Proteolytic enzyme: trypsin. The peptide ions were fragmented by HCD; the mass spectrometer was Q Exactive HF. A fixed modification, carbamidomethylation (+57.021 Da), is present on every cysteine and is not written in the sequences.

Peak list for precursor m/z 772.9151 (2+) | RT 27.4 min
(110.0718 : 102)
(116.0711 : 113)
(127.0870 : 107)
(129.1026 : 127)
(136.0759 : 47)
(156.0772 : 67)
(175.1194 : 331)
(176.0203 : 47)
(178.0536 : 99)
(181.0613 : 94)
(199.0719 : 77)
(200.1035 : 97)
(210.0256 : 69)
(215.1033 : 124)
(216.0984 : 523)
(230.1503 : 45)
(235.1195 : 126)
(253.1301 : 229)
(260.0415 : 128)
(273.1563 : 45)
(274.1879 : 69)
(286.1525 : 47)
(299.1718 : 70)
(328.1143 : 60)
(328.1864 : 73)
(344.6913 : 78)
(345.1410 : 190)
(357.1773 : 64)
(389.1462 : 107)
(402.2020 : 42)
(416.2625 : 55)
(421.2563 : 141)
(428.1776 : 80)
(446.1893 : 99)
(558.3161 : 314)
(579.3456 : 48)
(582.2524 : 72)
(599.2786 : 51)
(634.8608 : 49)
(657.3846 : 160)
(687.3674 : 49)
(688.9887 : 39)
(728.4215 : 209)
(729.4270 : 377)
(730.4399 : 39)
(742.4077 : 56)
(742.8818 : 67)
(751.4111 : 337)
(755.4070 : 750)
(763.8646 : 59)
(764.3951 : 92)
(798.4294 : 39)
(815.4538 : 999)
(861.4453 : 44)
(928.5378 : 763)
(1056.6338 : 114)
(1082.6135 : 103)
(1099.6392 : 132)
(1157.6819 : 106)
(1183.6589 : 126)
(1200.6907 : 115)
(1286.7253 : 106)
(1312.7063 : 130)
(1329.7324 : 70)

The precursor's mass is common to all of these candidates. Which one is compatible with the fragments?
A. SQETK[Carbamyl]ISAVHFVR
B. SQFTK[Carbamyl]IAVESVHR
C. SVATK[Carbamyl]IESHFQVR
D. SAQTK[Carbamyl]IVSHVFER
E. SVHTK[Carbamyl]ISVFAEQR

A. Matches among the b and y ions: 14 for A, 3 for B, 2 for C, 2 for D and 1 for E.

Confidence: 90%
Annotation:
- 175.12: y1
- 274.19: y2
- 421.26: y3
- 558.32: y4
- 657.38: y5
- 728.42: y6
- 815.45: y7
- 928.54: y8
- 1099.64: y9
- 1200.69: y10
- 1329.73: y11
- 216.10: b2
- 345.14: b3
- 446.19: b4
- 798.43: y7-NH3
- 1082.61: y9-NH3
- 1183.66: y10-NH3
- 1312.71: y11-NH3
- 199.07: b2-NH3
- 328.11: b3-NH3
- 428.18: b4-H2O
- 599.28: b5-H2O
- 357.18: b6-NH3 2+
- 764.40: prec-NH3 2+
- 273.16: int TK[Carbamyl]
- 402.20: int ETK[Carbamyl]
- 110.07: imm. H